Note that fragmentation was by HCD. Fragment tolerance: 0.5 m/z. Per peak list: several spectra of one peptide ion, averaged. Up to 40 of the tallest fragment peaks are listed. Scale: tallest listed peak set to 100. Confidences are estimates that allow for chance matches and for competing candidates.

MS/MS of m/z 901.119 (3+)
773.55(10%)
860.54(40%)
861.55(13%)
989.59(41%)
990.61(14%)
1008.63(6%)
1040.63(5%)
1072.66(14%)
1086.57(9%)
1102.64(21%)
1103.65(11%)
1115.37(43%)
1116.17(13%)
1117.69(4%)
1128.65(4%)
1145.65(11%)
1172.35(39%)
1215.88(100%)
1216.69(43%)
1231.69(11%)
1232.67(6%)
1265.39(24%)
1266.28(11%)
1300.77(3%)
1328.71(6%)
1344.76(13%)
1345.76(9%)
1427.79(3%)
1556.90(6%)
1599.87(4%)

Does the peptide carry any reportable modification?
None.

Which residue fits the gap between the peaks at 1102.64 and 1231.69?
The gap amounts to 129.05; the matching residue is glutamate (E) at residue mass 129.04.

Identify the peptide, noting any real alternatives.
{"TAVSNSGAGRPFPDLEIESELNELR": "high, 99%"}

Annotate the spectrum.
773.55 = y6, 860.54 = y7, 861.55 = y7+i, 989.59 = y8, 990.61 = y8+i, 1102.64 = y9, 1103.65 = y9+i, 1115.37 = y20²⁺, 1117.69 = a12, 1128.65 = b12-NH3, 1145.65 = b12, 1172.35 = y21²⁺, 1215.88 = y22²⁺, 1231.69 = y10, 1232.67 = y10+i, 1265.39 = y23²⁺, 1300.77 = y24²⁺, 1344.76 = y11, 1345.76 = y11+i, 1556.90 = y13, 1599.87 = b16

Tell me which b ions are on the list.
b12 and b16.

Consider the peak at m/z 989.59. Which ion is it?
At m/z 989.59 the ion is y8, which denotes the last 8 residues (ESELNELR), charge 1+.